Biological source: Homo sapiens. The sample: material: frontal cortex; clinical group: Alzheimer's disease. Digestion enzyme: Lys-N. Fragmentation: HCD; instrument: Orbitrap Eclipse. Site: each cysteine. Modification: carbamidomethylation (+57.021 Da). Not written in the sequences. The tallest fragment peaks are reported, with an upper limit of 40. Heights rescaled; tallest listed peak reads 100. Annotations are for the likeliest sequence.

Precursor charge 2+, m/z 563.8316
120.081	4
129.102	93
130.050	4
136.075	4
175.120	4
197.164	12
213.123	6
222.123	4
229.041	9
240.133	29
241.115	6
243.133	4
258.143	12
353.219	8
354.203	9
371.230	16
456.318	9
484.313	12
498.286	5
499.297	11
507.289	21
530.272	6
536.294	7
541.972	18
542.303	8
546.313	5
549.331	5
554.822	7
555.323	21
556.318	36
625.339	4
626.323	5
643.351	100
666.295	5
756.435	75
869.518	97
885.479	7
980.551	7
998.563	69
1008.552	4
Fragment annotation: 240.133 -> b2-H2O, 241.115 -> b2-NH3, 243.133 -> int(EL), 258.143 -> b2, 353.219 -> b3-H2O, 354.203 -> b3-NH3, 371.230 -> b3, 456.318 -> a4, 484.313 -> b4, 498.286 -> b9++, 499.297 -> y4, 554.822 -> precursor-H2O++, 555.323 -> precursor-NH3++, 556.318 -> y5, 625.339 -> y6-H2O, 626.323 -> y6-NH3, 643.351 -> y6, 756.435 -> y7, 869.518 -> y8, 980.551 -> y9-H2O, 998.563 -> y9
Sequence: KELLSGPNRL
Est. probability: 99%
PTMs: none; Elemental formula: C49H87N15O15; Monoisotopic mass: 1125.6506 Da; Mass error: -1.7 ppm; Bonds covered: 7 of 9; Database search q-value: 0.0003; Species: Homo sapiens; Residues whose order the peaks leave open: P7-R9